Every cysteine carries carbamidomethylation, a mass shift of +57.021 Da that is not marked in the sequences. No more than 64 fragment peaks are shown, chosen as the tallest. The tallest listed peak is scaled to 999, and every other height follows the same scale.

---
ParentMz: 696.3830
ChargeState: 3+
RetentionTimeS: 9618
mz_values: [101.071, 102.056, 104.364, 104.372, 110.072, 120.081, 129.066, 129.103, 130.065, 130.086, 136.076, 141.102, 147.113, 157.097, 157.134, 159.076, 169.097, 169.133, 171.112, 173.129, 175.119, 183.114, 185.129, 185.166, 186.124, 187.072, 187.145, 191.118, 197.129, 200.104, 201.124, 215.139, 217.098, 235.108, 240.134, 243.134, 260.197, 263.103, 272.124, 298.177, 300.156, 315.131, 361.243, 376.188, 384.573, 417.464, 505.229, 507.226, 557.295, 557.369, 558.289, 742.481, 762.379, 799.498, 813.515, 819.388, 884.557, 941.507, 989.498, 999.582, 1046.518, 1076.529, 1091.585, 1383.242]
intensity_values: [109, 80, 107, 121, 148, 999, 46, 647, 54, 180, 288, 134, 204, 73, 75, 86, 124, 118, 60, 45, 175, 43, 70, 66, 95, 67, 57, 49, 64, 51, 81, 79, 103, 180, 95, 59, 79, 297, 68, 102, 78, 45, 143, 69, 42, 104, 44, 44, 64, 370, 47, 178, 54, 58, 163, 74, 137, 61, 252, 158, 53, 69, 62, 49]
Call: FDIEKDALGVDAAGKPVTLK
Certainty: 0.99
Not ruled out: none
Elemental formula: C94H155N23O30 | Monoisotopic mass: 2086.1310 Da | Share of listed intensity explained: 73% | Bonds covered: 13 of 19 | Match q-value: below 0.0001 | Protein match: aconitate hydratase (acnA, A0A0H3LSC0) | Location: 570-589 | Precursor neutral mass: 2086.127 Da | Residues whose order the peaks leave open: F1-D2, K5-A7, L8-G9, G14-K15, P16-V17
Ion assignments: 147.113 [y1] | 260.197 [y2] | 361.243 [y3] | 557.369 [y5] | 742.481 [y7] | 813.515 [y8] | 884.557 [y9] | 999.582 [y10] | 263.103 [b2] | 376.188 [b3] | 505.229 [b4] | 819.388 [b7] | 989.498 [b9] | 129.103 [y1-18] | 130.086 [y1-17] | 235.108 [a2] | 101.071 [internal AG-28] | 129.066 [internal AG] | 157.097 [internal GV] | 157.134 [internal AL-28] | 159.076 [internal DA-28] | 169.133 [internal PV-28] | 171.112 [internal LG] | 173.129 [internal VT-28] | 183.114 [internal VT-18] | 185.129 [internal AL] | 186.124 [internal GK] | 187.072 [internal DA] | 187.145 [internal TL-28] | 197.129 [internal PV] | 200.104 [internal AAG] | 201.124 [internal VT] | 215.139 [internal TL] | 243.134 [internal IE] | 272.124 [internal GVD] | 298.177 [internal PVT] | 300.156 [internal DAL] | 315.131 [internal DAAG] | 102.056 [imm E] | 120.081 [imm F]

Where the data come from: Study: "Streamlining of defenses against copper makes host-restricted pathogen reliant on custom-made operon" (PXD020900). The sample under study is from Bordetella bronchiseptica. Sample conditions: material: cells; medium: Stainer-Scholte medium. Cleaved with trypsin. Analysis was carried out on Q Exactive.